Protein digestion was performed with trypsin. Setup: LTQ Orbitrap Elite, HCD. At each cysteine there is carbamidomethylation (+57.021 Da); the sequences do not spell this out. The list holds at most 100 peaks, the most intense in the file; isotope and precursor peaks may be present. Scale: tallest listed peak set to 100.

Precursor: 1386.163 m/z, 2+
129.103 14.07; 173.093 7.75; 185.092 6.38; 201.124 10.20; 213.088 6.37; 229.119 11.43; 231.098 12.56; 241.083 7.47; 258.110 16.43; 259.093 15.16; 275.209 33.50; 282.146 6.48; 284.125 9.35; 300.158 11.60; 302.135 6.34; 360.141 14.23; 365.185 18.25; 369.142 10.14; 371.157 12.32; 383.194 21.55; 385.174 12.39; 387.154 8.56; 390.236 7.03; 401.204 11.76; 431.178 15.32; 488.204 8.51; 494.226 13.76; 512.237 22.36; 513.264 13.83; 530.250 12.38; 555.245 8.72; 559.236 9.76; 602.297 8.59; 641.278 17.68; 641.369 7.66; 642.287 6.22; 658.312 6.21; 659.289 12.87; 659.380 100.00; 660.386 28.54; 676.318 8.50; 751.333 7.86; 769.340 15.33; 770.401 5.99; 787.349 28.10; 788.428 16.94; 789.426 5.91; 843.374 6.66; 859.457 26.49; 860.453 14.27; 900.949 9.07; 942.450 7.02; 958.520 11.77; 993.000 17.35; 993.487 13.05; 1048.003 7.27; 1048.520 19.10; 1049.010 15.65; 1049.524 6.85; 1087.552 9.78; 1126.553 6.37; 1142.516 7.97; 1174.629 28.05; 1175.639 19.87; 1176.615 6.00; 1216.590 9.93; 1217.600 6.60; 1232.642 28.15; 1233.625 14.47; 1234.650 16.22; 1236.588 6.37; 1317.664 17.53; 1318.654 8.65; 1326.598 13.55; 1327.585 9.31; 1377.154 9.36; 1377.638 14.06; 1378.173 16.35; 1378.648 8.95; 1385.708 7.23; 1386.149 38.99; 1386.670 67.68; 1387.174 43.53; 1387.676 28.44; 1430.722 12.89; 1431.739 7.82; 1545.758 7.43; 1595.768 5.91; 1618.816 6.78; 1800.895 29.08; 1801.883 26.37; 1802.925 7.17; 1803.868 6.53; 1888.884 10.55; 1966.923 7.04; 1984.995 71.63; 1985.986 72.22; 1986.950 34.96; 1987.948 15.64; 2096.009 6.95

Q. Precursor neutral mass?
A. Computed: 2770.311 Da. Method: (m/z − 1.00728) × 2.

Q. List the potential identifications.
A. EVATEEQPSPSADITEEVAEPTADKK (prob. 0.99)

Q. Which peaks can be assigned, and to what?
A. 275.21 (y2 +KK) | 390.24 (y3 +D) | 659.38 (y6 +PTA) | 788.43 (y7 +E) | 859.46 (y8 +A) | 958.52 (y9 +V) | 1087.55 (y10 +E) | 1216.59 (y11 +E) | 1317.66 (y12 +T) | 1430.72 (y13 +I) | 1545.76 (y14 +D) | 1800.90 (y17 +PSA) | 900.95 (y17++) | 1985.00 (y19 +PS) | 993.00 (y19++) | 1236.59 (y23++) | 229.12 (b2 +EV) | 300.16 (b3 +A) | 401.20 (b4 +T) | 530.25 (b5 +E) | 659.29 (b6 +E) | 787.35 (b7 +Q) | 129.10 (y1-H2O) | 641.37 (y6-H2O) | 770.40 (y7-H2O) | 1966.92 (y19-H2O) | 2096.01 (y20-NH3) | 1048.00 (y20-H2O++) | 1048.52 (y20-NH3++) | 282.15 (b3-H2O) | 383.19 (b4-H2O) | 512.24 (b5-H2O) | 641.28 (b6-H2O) | 769.34 (b7-H2O) | 201.12 (a2) | 1377.15 (precursor-H2O++) | 1377.64 (precursor-NH3++) | 173.09 (int(AT)) | 185.09 (int(PS)) | 213.09 (int(TE-H2O)) | 231.10 (int(TE)) | 241.08 (int(EE-H2O)) | 258.11 (int(EQ)) | 259.09 (int(EE)) | 284.13 (int(ATE-H2O)) | 302.14 (int(ATE)) | 360.14 (int(TEE)) | 369.14 (int(EEQ-H2O)) | 371.16 (int(PSAD)) | 385.17 (int(PTAD)) | 387.15 (int(EEQ)) | 431.18 (int(ATEE)) | 488.20 (int(TEEQ)) | 555.25 (int(PSPSAD)) | 660.39 (y6 isotope) | 789.43 (y7 isotope) | 1217.60 (y11 isotope) | 1801.88 (y17 isotope) | 1985.99 (y19 isotope)

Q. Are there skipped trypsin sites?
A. The sequence shows 1: after K25.

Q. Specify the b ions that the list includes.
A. b2, b3, b4, b5, b6 and b7.

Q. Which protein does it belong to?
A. Uncharacterized protein (CAALFM_C602330WA, A0A1D8PPV6), residues 106 to 131.